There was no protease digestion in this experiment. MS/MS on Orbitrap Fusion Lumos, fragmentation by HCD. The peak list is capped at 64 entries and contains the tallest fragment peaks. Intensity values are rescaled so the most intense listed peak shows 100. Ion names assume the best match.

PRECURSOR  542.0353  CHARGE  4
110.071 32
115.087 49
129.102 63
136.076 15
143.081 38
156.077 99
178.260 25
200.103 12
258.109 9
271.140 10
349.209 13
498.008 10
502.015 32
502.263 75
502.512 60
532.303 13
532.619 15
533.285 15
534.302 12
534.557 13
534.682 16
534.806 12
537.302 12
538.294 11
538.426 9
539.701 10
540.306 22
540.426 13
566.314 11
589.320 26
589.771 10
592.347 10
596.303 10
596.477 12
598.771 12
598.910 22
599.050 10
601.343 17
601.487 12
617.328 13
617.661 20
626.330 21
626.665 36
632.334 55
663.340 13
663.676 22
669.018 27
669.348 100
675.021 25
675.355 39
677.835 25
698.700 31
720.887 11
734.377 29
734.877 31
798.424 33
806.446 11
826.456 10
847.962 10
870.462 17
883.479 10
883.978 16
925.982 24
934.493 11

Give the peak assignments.
mz,ion
110.071,immonium H
115.087,a2
136.076,immonium Y
143.081,b2
156.077,y1
271.140,b3
349.209,y6^2+
532.619,y13^3+
566.314,y5-H2O
589.320,y15^3+
596.303,y10^2+
632.334,y16^3+
675.021,y17^3+
675.355,y17^3+ 13C
677.835,y11^2+
698.700,y18^3+
734.377,y12^2+
734.877,y12^2+ 13C
798.424,y13^2+
826.456,y7
847.962,y14^2+
883.479,y15^2+
883.978,y15^2+ 13C

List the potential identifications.
* AAQEAVKLYNNHEIRSGKH [99%]

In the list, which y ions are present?
y1, y6, y7, y10, y11, y12, y13, y14, y15, y16, y17 and y18.

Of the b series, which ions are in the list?
b2 and b3.

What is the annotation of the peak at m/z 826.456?
mz=826.456; ion=y7; description=the last 7 residues (EIRSGKH), charge 1+

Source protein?
Heterogeneous nuclear ribonucleoprotein Q (SYNCRIP, O60506), residues 215 to 233.